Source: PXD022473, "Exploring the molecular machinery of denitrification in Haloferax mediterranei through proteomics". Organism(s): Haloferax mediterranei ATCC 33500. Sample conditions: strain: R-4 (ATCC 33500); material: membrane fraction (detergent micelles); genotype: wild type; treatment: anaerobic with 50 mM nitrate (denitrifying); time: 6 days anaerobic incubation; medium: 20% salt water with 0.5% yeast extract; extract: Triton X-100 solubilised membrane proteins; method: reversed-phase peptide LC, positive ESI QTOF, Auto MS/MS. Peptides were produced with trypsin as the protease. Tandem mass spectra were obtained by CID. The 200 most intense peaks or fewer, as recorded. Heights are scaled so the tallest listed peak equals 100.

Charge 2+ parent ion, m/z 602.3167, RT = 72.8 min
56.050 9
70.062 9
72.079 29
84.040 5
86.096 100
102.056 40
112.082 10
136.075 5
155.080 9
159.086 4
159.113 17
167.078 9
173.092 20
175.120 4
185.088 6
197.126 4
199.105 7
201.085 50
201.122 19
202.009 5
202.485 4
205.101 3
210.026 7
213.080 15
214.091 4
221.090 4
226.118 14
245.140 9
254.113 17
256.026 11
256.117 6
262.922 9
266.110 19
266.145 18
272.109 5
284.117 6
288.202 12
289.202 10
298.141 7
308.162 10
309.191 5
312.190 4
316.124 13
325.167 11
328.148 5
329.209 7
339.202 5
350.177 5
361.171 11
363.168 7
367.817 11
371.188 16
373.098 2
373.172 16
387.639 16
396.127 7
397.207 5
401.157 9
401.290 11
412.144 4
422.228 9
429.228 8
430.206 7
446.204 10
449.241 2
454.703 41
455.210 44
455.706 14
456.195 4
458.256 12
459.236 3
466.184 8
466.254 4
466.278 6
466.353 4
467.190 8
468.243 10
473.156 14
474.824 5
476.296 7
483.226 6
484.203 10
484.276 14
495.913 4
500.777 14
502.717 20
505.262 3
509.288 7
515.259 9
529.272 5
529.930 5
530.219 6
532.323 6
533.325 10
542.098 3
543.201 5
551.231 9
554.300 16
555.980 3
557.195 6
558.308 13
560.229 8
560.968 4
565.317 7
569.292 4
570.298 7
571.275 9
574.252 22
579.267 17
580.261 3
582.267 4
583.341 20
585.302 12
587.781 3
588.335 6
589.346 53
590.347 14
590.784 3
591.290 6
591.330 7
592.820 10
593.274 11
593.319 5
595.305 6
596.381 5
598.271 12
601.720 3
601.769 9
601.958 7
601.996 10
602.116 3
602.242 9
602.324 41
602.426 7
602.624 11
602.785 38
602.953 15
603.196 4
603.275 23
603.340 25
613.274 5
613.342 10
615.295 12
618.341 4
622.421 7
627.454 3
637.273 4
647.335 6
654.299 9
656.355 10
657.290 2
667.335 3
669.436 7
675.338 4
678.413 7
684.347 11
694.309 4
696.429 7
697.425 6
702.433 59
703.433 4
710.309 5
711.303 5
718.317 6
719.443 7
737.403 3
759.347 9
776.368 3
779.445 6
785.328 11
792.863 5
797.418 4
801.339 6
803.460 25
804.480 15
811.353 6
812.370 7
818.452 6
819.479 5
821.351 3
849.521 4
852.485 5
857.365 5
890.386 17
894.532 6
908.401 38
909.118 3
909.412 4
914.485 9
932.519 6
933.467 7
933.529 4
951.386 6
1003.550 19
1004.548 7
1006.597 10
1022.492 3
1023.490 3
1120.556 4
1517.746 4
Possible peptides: {"EAAETIGMLLR": "90%"}
Modified residues: none | Molecular formula: C51H90N14O17S | Calculated monoisotopic mass: 1202.6329 Da | Precursor mass error: -11.7 ppm | Intensity explained: 26% | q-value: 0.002 | Protein: Glutamyl-tRNA(Gln) amidotransferase subunit E (gatE, I3R8K8) | Residues: 204-214 | Observed mass: 1202.619 Da
Interpreted peaks: L/I immonium 86.096 | y(6) 702.433 | y(5) 589.346 | b(2) 201.085 | precursor++ 602.324 | a(1) 102.056 | a(2) 173.092 | y(9) 1003.550 | b(3)-H2O 254.113 | internal-AAET 373.172 | y(5) isotope 590.347 | b(6) 615.295 | y(2) 288.202 | y(8)-NH3++ 458.256 | y(3) 401.290 | b(5)-H2O 484.203 | b(7)-H2O 654.299 | y(9) isotope 1004.548 | y(8) 932.519 | y(4) 532.323 | y(6) isotope 703.433 | y(8) isotope 933.529 | y(1) 175.120